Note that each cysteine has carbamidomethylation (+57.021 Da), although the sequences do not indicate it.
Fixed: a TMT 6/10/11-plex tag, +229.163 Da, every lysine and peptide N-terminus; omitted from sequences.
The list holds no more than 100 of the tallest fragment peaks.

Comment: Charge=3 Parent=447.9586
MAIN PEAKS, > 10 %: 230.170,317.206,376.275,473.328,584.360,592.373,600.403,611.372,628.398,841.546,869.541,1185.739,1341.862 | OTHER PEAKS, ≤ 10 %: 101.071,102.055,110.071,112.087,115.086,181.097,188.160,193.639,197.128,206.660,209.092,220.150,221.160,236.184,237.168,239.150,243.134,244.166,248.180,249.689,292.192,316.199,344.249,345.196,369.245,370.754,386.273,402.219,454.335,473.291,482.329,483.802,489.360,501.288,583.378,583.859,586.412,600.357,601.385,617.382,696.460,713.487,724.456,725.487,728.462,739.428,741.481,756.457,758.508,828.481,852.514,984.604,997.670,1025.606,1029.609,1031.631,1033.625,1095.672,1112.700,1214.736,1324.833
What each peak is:
m/z 376.275: y1
m/z 473.328: y2
m/z 237.168: y2++
m/z 601.385: y3
m/z 386.273: b1
m/z 193.639: b1++
m/z 628.398: b3
m/z 741.481: b4
m/z 869.541: b5
m/z 483.802: b6++
m/z 583.378: y3-H2O
m/z 584.360: y3-NH3
m/z 696.460: y4-H2O
m/z 482.329: b2-NH3
m/z 611.372: b3-NH3
m/z 724.456: b4-NH3
m/z 852.514: b5-NH3
m/z 600.403: a3
m/z 713.487: a4
m/z 841.546: a5
m/z 1341.862: precursor
m/z 101.071: Imm-Q
m/z 102.055: Imm-E
m/z 112.087: Imm-R-NH3
m/z 230.170: intact tag
Assignment: RIEIQPK
Probability: 65%
Could also be: none close
Observed mass: 1340.854 Da

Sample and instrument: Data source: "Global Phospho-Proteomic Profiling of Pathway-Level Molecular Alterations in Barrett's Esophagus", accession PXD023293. Species of origin: Homo sapiens. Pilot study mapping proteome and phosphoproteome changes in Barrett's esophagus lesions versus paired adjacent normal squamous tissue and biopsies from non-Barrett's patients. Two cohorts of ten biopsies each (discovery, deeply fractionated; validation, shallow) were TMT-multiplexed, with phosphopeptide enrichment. Conditions of this sample: material: esophageal biopsy; multiplexed: Barrett's esophagus, paired adjacent normal and non-Barrett's control biopsies. The proteins underwent trypsin digestion. Recorded on Q Exactive HF-X. Multiply charged fragments may be listed at their singly charged m/z, since the data were charge-deconvoluted.